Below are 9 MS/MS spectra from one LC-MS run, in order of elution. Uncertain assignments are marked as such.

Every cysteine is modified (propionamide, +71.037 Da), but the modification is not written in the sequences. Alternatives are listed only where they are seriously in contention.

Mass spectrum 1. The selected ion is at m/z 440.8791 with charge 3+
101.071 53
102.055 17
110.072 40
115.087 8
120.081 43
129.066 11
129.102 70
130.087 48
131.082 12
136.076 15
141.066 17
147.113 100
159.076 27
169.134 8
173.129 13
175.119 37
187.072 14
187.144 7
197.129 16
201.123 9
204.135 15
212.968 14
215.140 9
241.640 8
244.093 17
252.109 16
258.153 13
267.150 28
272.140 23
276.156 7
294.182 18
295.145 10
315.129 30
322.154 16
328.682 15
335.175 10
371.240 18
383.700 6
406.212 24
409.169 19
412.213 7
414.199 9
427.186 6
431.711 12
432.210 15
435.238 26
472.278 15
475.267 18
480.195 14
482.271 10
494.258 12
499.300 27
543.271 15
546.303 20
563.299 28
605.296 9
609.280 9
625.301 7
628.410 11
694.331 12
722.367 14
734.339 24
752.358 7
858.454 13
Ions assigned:
175.119 y1 +R
322.154 y2 +M(+15.99)
435.238 y3 +L
563.299 y4 +Q
625.301 y10++
187.072 b2 +AD
315.129 b3 +Q
414.199 b4 +V
371.240 y3-CH4SO
499.300 y4-CH4SO
159.076 a2
101.071 Q immonium
ID: ADQVDTQQLM(+15.99)R
Confidence: 0.99
Alternative assignments: n/a
Modified residues: oxidation on M10 | Residues whose order the peaks leave open: D5-Q7

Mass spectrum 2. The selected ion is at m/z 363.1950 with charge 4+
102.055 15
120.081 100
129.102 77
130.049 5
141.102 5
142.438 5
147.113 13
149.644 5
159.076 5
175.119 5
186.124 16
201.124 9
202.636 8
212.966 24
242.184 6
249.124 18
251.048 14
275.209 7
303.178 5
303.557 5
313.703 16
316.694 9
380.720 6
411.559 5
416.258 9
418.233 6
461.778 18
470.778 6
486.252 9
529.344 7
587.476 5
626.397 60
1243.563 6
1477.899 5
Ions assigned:
147.113 y1 +K
275.209 y2 +K
418.233 y7++
242.184 b2 +KL
486.252 b4 +ED
129.102 y1-H2O
316.694 y5-NH3++
380.720 y6-H2O++
102.055 E immonium
120.081 F immonium
ID: KLEDEGEQFVKK
Confidence: 0.90
Alternative assignments: n/a
Modified residues: none | Residues whose order the peaks leave open: K1-L2, E3-D4, G6-V10

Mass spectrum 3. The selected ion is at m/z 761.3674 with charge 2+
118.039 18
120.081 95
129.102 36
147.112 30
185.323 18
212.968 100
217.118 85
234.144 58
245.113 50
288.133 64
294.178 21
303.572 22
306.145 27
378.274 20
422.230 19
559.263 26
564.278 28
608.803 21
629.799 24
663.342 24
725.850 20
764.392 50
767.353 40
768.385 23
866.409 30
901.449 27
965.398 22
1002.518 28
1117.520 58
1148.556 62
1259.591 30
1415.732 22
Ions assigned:
147.112 y1 +K
234.144 y2 +S
564.278 y5 +CGV
663.342 y6 +V
764.392 y7 +T
901.449 y8 +H
1002.518 y9 +T
1117.520 y10 +D
559.263 y10++
608.803 y11++ +V
725.850 y13++ +SF
306.145 b3 +ASF
129.102 y1-H2O
217.118 y2-NH3
288.133 b3-H2O
120.081 F immonium
ID: ASFVDTHTVCGVSK
Confidence: 0.90
Alternative assignments: n/a
Modified residues: only the fixed ones | Residues whose order the peaks leave open: S2-F3, C10-V12

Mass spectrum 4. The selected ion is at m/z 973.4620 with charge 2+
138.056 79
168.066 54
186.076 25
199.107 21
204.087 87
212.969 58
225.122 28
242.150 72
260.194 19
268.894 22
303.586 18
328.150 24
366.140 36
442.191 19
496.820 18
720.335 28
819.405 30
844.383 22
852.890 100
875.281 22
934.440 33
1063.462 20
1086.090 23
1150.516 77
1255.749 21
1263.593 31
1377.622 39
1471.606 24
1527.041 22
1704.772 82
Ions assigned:
260.194 y2 +IK
720.335 y6
819.405 y7 +V
934.440 y8 +D
1063.462 y9 +E
1150.516 y10 +S
1263.593 y11 +L
1377.622 y12 +N
1704.772 y15 +PTE
852.890 y15++
242.150 b2 +LQ
844.383 y15-NH3++
225.122 b2-NH3
199.107 PT internal
328.150 PTE internal
442.191 PTEN internal
ID: LQPTENLSEDVSEEDIK
Confidence: 0.99
Alternative assignments: n/a
Modified residues: none | Residues whose order the peaks leave open: L1-Q2, P3-E5, S12-D15, I16-K17

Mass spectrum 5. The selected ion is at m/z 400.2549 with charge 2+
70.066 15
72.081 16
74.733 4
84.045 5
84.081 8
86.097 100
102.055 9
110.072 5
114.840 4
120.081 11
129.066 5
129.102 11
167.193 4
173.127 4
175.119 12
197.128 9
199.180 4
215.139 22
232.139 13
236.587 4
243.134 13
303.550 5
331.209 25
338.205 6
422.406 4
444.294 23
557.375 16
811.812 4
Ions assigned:
175.119 y1 +R
232.139 y2 +G
331.209 y3 +V
444.294 y4 +L
557.375 y5 +L
243.134 b2 +EL
338.205 b3-H2O
102.055 a1
215.139 a2
72.081 V immonium
84.045 E-H2O immonium
86.097 L/I immonium
ID: ELLLVGR
Confidence: 0.99
Alternative assignments: n/a
Modified residues: none | Residues whose order the peaks leave open: E1-L2

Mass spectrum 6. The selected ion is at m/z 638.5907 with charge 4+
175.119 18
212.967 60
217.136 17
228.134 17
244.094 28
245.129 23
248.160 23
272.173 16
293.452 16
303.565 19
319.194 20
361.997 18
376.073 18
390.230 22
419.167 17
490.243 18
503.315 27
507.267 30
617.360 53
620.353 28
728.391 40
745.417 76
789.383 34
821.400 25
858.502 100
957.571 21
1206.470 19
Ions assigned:
248.160 y2 +TK
319.194 y3 +A
390.230 y4 +A
503.315 y5 +L
617.360 y6 +N
745.417 y7 +Q
858.502 y8 +I
957.571 y9 +V
507.267 b4
620.353 b5 +I
728.391 y7-NH3
490.243 b4-NH3
245.129 b4-H2O++
789.383 b14-NH3++
228.134 LN internal
244.094 NE internal
ID: QHLQIQSTQSSLNEVIQNLAATK
Confidence: 0.90
Alternative assignments: n/a
Modified residues: none | Residues whose order the peaks leave open: Q1-Q4, Q6-E14, T22-K23

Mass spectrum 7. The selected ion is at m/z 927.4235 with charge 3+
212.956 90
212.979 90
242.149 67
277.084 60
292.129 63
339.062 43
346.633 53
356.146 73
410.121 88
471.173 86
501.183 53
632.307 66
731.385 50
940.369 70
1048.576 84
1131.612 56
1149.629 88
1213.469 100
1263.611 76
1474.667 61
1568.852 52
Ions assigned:
410.121 y3 +DEM(+15.99)
1213.469 y10
292.129 b3 +YGA
1048.576 b10
1149.629 b11 +T
277.084 y2-H2O
1131.612 b11-H2O
356.146 PEE internal
471.173 PEED internal
ID: YGAFVKPSVVTVGDFPEEDYGLDEM(+15.99)
Confidence: 0.60
Alternative assignments: n/a

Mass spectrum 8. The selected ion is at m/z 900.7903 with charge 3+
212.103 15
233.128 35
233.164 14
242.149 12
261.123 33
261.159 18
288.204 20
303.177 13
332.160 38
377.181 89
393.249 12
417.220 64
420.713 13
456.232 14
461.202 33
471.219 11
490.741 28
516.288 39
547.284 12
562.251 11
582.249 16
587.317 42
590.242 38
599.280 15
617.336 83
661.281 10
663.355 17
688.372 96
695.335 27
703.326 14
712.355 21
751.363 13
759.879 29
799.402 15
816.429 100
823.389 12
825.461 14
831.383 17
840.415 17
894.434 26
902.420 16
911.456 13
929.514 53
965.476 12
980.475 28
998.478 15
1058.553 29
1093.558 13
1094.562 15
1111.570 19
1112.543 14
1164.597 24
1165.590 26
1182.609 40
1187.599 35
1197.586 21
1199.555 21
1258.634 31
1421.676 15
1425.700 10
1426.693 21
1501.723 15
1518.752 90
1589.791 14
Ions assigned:
303.177 y2 +QR
417.220 y3 +N
516.288 y4 +V
617.336 y5 +T
688.372 y6 +A
816.429 y7 +Q
929.514 y8 +L
1058.553 y9 +E
1187.599 y10 +E
1258.634 y11 +A
1518.752 y13 +PY
759.879 y13++
1589.791 y14 +A
471.219 b4
599.280 b5 +Q
712.355 b6 +L
840.415 b7 +Q
911.456 b8 +A
998.478 b9 +S
1111.570 b10 +L
1182.609 b11 +A
799.402 y7-NH3
1501.723 y13-NH3
751.363 y13-NH3++
582.249 b5-NH3
695.335 b6-NH3
823.389 b7-NH3
894.434 b8-NH3
980.475 b9-H2O
1093.558 b10-H2O
1164.597 b11-H2O
1165.590 b11-NH3
1425.700 b13-NH3
233.128 PY-CO internal
242.149 QL internal
261.123 PY internal
332.160 APY internal
461.202 PYAE internal
590.242 PYAEE internal
703.326 PYAEEL internal
1094.562 b10-H2O M+1
ID: QNLDQLQASLAPYAEELQATVNQR
Confidence: 0.99
Alternative assignments: n/a
Modified residues: none | Residues whose order the peaks leave open: Q1-D4, P12-Y13, Q23-R24

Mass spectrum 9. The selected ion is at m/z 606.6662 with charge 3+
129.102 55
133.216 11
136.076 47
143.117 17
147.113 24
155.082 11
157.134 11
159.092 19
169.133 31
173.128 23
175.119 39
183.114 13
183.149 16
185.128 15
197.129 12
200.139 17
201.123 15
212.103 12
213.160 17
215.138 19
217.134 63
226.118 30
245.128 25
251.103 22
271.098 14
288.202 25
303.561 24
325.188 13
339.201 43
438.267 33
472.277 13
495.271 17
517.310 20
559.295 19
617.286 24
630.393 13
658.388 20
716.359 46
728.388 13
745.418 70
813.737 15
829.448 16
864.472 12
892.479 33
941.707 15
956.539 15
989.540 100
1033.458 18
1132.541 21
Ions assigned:
175.119 y1 +R
288.202 y2 +L
658.388 y6
745.418 y7 +S
892.479 y8 +F
989.540 y9 +P
495.271 y9++
617.286 b6
716.359 b7 +V
829.448 b8 +I
728.388 y7-NH3
251.103 a2
226.118 PGA internal
339.201 PGAL internal
438.267 PGALV internal
136.076 Y immonium
ID: YDPGALVIPFSGALELR
Confidence: 0.99
Alternative assignments: n/a
Modified residues: none | Residues whose order the peaks leave open: Y1-L6, G12-E15

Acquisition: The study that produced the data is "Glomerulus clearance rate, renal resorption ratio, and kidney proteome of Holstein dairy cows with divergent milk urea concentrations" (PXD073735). Sample origin: Bos taurus. Conditions of this sample: strain: German Holstein; material: kidney cortex and medulla; medium: total mixed ration, 15% crude protein. Digestion of the proteins employed trypsin. The peptides were measured on Q Exactive HF.